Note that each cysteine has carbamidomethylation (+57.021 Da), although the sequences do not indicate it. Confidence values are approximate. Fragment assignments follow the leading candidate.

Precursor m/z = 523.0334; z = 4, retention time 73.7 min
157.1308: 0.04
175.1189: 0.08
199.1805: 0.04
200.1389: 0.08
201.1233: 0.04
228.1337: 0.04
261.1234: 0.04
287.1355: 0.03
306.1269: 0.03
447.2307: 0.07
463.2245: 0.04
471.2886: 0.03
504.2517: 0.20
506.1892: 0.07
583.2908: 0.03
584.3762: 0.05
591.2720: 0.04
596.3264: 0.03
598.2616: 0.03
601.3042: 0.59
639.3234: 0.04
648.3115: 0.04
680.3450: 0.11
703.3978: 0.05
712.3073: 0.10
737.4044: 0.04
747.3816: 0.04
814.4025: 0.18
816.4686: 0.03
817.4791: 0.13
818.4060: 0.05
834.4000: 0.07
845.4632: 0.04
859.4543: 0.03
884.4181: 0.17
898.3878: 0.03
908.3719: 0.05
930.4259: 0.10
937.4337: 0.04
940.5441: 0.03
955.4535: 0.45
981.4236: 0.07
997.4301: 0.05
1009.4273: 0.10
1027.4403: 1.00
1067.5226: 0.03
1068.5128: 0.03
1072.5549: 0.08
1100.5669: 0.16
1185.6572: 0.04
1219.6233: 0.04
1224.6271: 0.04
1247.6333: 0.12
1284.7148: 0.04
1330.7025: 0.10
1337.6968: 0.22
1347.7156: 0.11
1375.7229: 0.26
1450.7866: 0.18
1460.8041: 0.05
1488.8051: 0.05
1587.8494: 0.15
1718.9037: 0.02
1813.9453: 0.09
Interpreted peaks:
y1	175.12
y5	447.23
y6	504.25
y7-H2O	583.29
y7	601.30
b5	639.32
y11	1068.51
y12	1224.63
y13	1337.70
b11	1375.72
y14	1450.79
b12	1488.81
y15	1587.85
y17	1813.95
Assignment: KFPEHLLRPPCLPGGGTGR 99%
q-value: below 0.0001 | Order not shown by the fragments: K1-F2, P3-E4, P9-C11, G15-G18

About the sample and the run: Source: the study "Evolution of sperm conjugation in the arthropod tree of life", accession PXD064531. The sample: organism: Cuerna striata; material: spermatostyles (pooled from several males); extract: SDS-PAGE gel slice, in-gel tryptic digest; fraction: gel slice 2. Proteolysis was carried out with trypsin. The mass spectrometer was Orbitrap Fusion Lumos.